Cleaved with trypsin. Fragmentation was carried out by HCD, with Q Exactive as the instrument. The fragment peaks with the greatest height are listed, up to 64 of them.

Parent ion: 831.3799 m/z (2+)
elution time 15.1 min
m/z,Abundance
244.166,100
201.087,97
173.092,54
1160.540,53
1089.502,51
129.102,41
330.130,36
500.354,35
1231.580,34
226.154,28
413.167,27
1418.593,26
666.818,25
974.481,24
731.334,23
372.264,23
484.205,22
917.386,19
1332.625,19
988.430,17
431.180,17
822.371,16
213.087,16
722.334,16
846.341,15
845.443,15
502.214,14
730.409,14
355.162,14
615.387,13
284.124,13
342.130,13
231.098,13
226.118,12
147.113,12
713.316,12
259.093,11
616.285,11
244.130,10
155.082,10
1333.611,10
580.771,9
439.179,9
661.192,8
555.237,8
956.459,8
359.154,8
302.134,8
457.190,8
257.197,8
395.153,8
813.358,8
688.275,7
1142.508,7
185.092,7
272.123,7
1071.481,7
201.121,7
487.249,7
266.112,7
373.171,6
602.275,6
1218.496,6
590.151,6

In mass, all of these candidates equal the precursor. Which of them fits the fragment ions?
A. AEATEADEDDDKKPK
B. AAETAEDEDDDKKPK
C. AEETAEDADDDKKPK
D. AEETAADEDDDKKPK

D, that is, AEETAADEDDDKKPK.

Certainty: high
Fragment ions:
- 129.10: y1-H2O
- 147.11: y1
- 173.09: a2
- 201.09: b2
- 213.09: internal ET-H2O
- 226.15: y2-H2O
- 231.10: internal ET
- 244.13: internal DK
- 244.17: y2
- 257.20: internal KK
- 259.09: internal EE
- 302.13: a3
- 330.13: b3
- 359.15: internal DDK
- 372.26: y3
- 373.17: internal ETAA
- 413.17: b4-H2O
- 431.18: b4
- 484.21: b5-H2O
- 487.25: internal DDKK
- 500.35: y4
- 502.21: b5
- 555.24: b6-H2O
- 580.77: y10++
- 615.39: y5
- 616.29: y11++
- 666.82: y12++
- 688.28: b7
- 722.33: y13-H2O++
- 730.41: y6
- 731.33: y13++
- 822.37: prec-H2O++
- 845.44: y7
- 956.46: y8-H2O
- 974.48: y8
- 1071.48: y9-H2O
- 1089.50: y9
- 1160.54: y10
- 1231.58: y11
- 1332.63: y12
- 1418.59: b13